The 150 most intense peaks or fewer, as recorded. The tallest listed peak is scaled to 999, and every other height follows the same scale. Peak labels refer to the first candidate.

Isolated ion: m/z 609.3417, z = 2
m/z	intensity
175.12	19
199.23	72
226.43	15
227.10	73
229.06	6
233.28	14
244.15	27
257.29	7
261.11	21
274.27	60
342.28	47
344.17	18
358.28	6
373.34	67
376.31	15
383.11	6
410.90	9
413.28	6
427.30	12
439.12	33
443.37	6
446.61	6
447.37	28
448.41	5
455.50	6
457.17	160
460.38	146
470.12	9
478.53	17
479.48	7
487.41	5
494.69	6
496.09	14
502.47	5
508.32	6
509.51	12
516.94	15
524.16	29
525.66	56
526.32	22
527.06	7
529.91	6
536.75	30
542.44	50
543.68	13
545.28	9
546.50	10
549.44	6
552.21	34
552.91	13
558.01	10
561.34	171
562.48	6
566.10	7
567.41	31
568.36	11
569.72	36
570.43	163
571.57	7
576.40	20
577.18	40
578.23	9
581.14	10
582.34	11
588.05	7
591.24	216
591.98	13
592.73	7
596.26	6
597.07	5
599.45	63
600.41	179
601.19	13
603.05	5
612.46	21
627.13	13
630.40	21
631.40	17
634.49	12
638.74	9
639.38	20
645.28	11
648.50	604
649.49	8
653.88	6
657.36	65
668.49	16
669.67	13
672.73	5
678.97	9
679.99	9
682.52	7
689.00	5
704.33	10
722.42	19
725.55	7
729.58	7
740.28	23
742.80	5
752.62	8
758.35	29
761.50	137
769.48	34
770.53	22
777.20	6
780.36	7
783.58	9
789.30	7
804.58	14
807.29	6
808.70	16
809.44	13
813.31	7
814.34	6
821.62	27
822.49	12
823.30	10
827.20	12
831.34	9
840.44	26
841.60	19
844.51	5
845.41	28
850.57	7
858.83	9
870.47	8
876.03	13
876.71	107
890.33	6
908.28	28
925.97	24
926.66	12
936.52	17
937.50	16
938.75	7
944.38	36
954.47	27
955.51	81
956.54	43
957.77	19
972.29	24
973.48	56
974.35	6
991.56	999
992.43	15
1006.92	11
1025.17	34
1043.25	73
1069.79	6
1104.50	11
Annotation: 274.27 [y(2)+], 373.34 [y(3)+], 460.38 [y(4)+], 561.34 [y(5)+], 648.50 [y(6)+], 761.50 [y(7)+], 876.71 [y(8)+], 991.56 [y(9)+], 227.10 [b(2)+], 342.28 [b(3)+], 457.17 [b(4)+], 570.43 [b(5)+], 657.36 [b(6)+], 758.35 [b(7)+], 845.41 [b(8)+], 630.40 [y(6)-H2O+], 973.48 [y(9)-H2O+], 639.38 [b(6)-H2O+], 199.23 [a(2)+], 600.41 [parent-H2O++], 562.48 [y(5)+ isotope], 571.57 [b(5)+ isotope], 649.49 [y(6)+ isotope], 974.35 [y(9)-H2O+ isotope], 992.43 [y(9)+ isotope]
Peptide: LIDDLSTSVVR 99%
PTMs: none; Elemental formula: C52H92N14O19; Monoisotopic mass: 1216.6663 Da; Precursor mass error: +2.1 ppm; Intensity explained: 60%; Backbone bonds with an ion: 8 of 10; Precursor neutral mass: 1216.669 Da; Residues whose order the peaks leave open: V10-R11

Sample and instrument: Organisms in this study: Acetobacterium wieringae and Anaerotignum neopropionicum DSM 3847. Protease for the digest: trypsin. Fragmentation: CID; instrument: LTQ Orbitrap. Fragment masses are of low resolution, good to about 0.5 m/z.